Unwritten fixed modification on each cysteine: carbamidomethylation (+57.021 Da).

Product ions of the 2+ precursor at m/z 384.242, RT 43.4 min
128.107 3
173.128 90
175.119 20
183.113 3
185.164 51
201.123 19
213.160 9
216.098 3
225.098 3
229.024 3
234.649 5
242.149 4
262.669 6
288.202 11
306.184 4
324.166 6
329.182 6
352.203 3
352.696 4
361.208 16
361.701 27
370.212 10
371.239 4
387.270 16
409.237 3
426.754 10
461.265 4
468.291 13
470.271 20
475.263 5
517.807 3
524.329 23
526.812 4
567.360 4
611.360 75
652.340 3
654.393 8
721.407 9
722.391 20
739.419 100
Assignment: ISVPPVR
ID confidence: high
Mods: none | Elemental formula: C35H62N10O9 | Monoisotopic mass: 766.4701 Da | Backbone bonds with an ion: 5 of 6 | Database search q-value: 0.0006 | Protein's organism: Homo sapiens | Neutral mass: 766.469 Da | Order not fixed by the main ion series: P5-V6
Assigned peaks:
- a(2), 173.13
- y(1), 175.12
- b(2)-H2O, 183.11
- b(2), 201.12
- y(4)^2, 234.65
- y(3), 371.24
- y(4), 468.29
- y(5), 567.36
- y(6), 654.39
Another precursor seems to contribute: VLSIQSHVIR (3+), giving b(2) 213.16, y(2) 288.20, y(3) 387.27, y(4) 524.33, y(5) 611.36, y(6) 739.42

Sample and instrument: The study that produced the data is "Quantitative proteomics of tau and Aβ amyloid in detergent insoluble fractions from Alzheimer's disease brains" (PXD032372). Organism of origin: Homo sapiens. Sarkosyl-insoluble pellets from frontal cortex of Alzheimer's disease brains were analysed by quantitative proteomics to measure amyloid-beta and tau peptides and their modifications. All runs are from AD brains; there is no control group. Peptides were produced with trypsin as the protease. The fragmentation method was HCD, and the measurements were made on Orbitrap Eclipse.